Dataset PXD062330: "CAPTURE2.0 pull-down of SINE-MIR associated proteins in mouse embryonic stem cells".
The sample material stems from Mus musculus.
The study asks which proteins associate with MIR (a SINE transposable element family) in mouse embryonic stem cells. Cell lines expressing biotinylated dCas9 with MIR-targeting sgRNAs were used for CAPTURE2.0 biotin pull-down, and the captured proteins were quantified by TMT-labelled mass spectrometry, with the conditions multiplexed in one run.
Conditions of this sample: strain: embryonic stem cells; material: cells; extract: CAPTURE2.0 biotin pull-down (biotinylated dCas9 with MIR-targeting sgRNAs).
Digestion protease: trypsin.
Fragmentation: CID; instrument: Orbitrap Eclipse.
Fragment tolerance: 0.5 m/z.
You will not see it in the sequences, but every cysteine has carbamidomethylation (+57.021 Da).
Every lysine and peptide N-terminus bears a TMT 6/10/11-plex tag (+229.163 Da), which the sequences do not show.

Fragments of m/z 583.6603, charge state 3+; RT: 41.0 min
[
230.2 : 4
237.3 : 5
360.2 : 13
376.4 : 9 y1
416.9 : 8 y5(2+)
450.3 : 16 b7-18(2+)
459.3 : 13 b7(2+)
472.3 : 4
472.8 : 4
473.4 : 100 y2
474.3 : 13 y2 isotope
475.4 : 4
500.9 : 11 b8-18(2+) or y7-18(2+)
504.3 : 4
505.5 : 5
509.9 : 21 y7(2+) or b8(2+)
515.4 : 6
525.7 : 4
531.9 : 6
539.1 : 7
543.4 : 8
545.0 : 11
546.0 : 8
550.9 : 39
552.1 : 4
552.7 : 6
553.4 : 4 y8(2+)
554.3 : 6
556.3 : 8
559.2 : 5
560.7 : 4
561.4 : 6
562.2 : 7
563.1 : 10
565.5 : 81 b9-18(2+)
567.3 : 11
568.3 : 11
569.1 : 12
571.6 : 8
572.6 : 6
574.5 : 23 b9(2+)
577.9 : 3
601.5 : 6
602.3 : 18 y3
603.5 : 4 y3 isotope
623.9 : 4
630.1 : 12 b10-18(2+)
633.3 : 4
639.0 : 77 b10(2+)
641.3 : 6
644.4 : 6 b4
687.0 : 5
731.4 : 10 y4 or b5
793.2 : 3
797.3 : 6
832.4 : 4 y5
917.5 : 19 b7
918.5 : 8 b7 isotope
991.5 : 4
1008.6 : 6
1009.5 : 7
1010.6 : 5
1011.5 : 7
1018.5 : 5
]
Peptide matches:
1) EVSVSSVTEEPK	confident, 99%
Formula: C70[13C]8H131N15[15N]2O27
Error: -1.1 ppm
Share of listed intensity explained: 60%
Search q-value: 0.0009
Species: Mus musculus